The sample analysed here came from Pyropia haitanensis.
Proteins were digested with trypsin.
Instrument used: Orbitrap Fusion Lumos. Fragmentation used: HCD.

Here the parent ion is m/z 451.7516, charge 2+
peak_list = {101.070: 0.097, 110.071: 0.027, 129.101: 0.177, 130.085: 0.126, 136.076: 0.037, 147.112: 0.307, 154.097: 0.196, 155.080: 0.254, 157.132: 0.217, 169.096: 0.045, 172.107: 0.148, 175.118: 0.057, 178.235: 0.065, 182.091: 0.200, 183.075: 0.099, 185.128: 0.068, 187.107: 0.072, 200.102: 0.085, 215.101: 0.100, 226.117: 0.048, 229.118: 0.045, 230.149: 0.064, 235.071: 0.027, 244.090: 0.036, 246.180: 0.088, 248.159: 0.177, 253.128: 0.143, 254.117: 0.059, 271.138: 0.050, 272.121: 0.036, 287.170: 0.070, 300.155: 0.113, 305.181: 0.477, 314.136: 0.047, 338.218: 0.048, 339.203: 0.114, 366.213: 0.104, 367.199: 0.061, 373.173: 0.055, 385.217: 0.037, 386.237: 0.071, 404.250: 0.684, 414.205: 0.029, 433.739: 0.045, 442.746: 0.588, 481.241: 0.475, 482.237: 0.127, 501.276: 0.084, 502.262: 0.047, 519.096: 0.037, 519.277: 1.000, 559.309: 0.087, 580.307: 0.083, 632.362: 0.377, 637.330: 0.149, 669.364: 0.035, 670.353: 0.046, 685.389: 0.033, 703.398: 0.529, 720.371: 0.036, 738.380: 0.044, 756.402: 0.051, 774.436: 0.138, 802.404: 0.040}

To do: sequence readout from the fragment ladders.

Taking the precursor at m/z 451.7516 with its charge of 2+, we get a neutral mass of 901.489 Da.

The y series goes from the C-terminus, and its starting value is water plus a proton (19.018):
y1 147.112: +128.094 = K
y2 248.159: +101.047 = T
y3 305.181: +57.022 = G
y4 404.250: +99.069 = V
y5 519.277: +115.027 = D
y6 632.362: +113.085 = L/I
y7 703.398: +71.036 = A
y8 774.436: +71.038 = A
Remainder from the last y ion to MH+: 128.06 = Q

Reading from the N-terminal end, the b series starts at a proton (1.007):
b2 200.102: +199.095 = a gap consistent with A + Q
b3 271.138: +71.036 = A

Peptide match QAAIDVGTK; calc. mass 901.487 Da. The masses do not tell L from I, so that choice is not read from the ladders.

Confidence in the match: 0.99
Marked peaks: 101.070 = a1, 129.101 = y1-H2O, 130.085 = y1-NH3, 147.112 = y1, 157.132 = internal-AI-CO, 172.107 = a2, 182.091 = b2-H2O, 183.075 = b2-NH3, 185.128 = internal-AI, 187.107 = internal-DV-CO, 200.102 = b2, 215.101 = internal-DV, 229.118 = internal-ID, 230.149 = y2-H2O, 248.159 = y2, 253.128 = b3-H2O, 254.117 = b3-NH3, 271.138 = b3, 272.121 = internal-DVG, 287.170 = y3-H2O, 300.155 = internal-AID, 305.181 = y3, 366.213 = b4-H2O, 367.199 = b4-NH3, 373.173 = internal-DVGT, 386.237 = y4-H2O, 404.250 = y4, 442.746 = parent-H2O^2, 481.241 = b5-H2O, 519.277 = y5, 580.307 = b6-H2O, 632.362 = y6, 637.330 = b7-H2O, 685.389 = y7-H2O, 703.398 = y7, 738.380 = b8-H2O, 774.436 = y8